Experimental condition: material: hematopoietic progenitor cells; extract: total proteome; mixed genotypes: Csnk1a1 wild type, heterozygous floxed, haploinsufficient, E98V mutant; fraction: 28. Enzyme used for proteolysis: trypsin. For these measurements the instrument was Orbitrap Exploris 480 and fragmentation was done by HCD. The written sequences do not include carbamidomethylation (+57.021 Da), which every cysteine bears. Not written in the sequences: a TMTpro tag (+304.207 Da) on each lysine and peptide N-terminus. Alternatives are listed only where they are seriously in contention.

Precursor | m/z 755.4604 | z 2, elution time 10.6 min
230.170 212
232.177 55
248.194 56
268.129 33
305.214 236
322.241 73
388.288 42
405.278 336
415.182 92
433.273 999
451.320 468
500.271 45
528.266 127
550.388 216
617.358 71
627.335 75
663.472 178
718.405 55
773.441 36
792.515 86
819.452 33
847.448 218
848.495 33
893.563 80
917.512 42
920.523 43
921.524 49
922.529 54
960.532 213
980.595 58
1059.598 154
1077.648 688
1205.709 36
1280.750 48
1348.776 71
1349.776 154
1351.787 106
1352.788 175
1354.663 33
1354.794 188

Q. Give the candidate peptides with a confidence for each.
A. QPSTELVK
Chance of being right: 99%
Alternative assignments: -

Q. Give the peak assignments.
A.
ion	m/z
intact tag	305.214
a1	405.278
internal PSTE	415.182
b1	433.273
y1	451.320
internal PSTEL	528.266
y2	550.388
b3	617.358
internal PSTELV	627.335
y3	663.472
b4	718.405
y4	792.515
a5	819.452
b5	847.448
y5	893.563
b6	960.532
y6	980.595
b7	1059.598
y7	1077.648

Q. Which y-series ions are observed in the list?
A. y1, y2, y3, y4, y5, y6 and y7.

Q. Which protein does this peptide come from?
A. Probable ATP-dependent RNA helicase DDX10 (Ddx10, Q80Y44), residues 520 to 527.

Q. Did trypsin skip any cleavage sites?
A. None were missed.

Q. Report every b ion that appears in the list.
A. b1, b3, b4, b5, b6 and b7.